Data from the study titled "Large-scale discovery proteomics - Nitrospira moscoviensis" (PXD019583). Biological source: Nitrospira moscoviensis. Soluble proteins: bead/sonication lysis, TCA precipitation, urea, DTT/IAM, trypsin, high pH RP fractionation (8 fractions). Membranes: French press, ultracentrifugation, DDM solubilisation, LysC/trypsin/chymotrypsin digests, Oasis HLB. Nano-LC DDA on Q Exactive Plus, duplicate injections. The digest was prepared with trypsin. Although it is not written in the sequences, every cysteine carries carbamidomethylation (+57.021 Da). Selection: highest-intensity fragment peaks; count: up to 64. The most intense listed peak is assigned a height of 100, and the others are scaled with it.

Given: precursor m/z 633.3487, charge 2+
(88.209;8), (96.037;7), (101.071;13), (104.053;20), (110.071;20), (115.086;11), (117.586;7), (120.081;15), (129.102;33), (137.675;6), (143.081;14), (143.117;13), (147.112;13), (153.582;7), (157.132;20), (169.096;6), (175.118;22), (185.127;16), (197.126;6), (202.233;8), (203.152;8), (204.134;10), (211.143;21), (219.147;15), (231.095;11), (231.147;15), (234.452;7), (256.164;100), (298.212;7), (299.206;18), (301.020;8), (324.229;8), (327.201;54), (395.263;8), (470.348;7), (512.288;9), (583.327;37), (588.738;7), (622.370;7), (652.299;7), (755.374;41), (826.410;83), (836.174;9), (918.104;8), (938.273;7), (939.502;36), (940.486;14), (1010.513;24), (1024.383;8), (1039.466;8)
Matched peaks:
- 175.12: y1
- 512.29: y4
- 583.33: y5
- 755.37: y7
- 826.41: y8
- 939.50: y9
- 143.08: b2
- 256.16: b3
- 327.20: b4
- 115.09: a2
- 299.21: a4
- 157.13: internal AL-CO
- 185.13: internal AL
- 298.21: internal LAI
- 110.07: imm H
Putative peptide: AALAIAGDASHLR (confident)
Mass error: -4.7 ppm | Bond coverage: 8 of 12 | Protein's organism: Nitrospira moscoviensis | Observed mass: 1264.683 Da | Order not shown by the fragments: G7-D8, S10-L12